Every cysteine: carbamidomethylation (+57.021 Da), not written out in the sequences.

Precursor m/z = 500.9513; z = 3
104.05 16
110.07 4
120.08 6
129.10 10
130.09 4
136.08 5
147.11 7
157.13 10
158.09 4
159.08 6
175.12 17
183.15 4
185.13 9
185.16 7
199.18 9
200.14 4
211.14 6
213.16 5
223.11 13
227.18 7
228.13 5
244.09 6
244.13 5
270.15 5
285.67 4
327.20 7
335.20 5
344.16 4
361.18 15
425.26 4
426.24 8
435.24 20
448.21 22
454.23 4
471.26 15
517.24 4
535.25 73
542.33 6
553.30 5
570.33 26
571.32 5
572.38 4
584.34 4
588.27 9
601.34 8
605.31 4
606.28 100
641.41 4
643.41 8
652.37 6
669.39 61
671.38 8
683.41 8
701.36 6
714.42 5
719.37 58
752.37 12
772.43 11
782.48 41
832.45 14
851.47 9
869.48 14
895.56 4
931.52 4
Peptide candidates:
* DKNIVVILASSGER (98%)
Modifications: none
Chemical formula: C64H113N19O22
Bonds covered: 10 of 13
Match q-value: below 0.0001
Order taken from the database: D1-K2, N3-I4, G12-E13
Peak annotations: 157.13: LA-CO internal; 158.09: y1-NH3; 159.08: AS internal; 175.12: y1; 185.13: LA internal; 185.16: IV-CO internal; 199.18: IL-CO internal; 200.14: NI-CO internal; 213.16: IV internal; 227.18: IL internal; 228.13: NI internal; 244.13: b2; 285.67: b5²⁺; 327.20: NIV internal; 335.20: b6²⁺; 344.16: y3-NH3; 361.18: y3; 448.21: y4; 454.23: b4-NH3; 471.26: b4; 517.24: y5-H2O; 535.25: y5; 542.33: a5; 553.30: b5-NH3; 570.33: b5; 571.32: b5 isotope; 588.27: y6-H2O; 606.28: y6; 652.37: b6-NH3; 669.39: b6; 701.36: y7-H2O; 719.37: y7; 782.48: b7; 832.45: y8; 895.56: b8; 931.52: y9

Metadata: Sampled organism(s): Photorhabdus laumondii. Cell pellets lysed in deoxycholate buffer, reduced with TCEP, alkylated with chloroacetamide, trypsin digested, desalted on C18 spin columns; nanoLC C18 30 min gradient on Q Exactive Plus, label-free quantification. Protease for the digest: trypsin.